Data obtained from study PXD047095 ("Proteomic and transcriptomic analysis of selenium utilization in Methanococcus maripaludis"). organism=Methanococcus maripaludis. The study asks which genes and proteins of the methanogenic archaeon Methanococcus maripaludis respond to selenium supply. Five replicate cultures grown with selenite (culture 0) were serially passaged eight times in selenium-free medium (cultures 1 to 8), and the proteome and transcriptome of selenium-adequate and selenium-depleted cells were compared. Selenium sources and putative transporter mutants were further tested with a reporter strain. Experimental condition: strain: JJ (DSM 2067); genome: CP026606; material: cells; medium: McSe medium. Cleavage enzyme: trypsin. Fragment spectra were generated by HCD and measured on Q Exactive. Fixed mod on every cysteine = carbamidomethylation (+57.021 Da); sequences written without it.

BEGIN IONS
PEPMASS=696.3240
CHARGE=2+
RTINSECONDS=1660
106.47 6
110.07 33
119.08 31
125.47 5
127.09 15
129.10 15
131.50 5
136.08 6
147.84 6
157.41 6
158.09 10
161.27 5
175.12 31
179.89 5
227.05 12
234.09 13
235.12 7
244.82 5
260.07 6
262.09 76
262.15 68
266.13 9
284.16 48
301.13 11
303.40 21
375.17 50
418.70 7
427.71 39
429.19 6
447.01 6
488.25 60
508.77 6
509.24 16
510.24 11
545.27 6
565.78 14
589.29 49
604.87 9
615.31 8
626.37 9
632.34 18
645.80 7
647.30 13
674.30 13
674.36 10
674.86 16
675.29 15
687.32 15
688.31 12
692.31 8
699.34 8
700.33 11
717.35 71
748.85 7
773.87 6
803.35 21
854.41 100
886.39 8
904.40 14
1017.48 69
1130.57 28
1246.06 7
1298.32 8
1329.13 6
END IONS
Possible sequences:
  TCLYHQTPESR | 99%
Modifications: only the fixed ones | Elemental formula: C58H90N18O20S | Monoisotopic mass: 1390.6299 Da | Intensity explained: 71% | Cleavages seen: 9 of 10 | Protein match: Transcription termination factor FttA (fttA, Q6LZD5) | Residues: 194-204 | Precursor neutral mass: 1390.633 Da
Ions assigned: y1 175.12 | y2 262.15 | y4 488.25 | y5 589.29 | y6 717.35 | y7 854.41 | y7(2+) 427.71 | y8 1017.48 | y8(2+) 509.24 | y9 1130.57 | y9(2+) 565.78 | y10(2+) 645.80 | b2 262.09 | b3 375.17 | b5 675.29 | b6 803.35 | b7 904.40 | y1-NH3 158.09 | y6-H2O 699.34 | y6-NH3 700.33 | y7-H2O(2+) 418.70 | b7-H2O 886.39 | a2 234.09 | a5 647.30 | prec-H2O(2+) 687.32 | int(HQ) 266.13 | int(YH) 301.13 | int(YHQ) 429.19 | immonium H 110.07 | immonium Y 136.08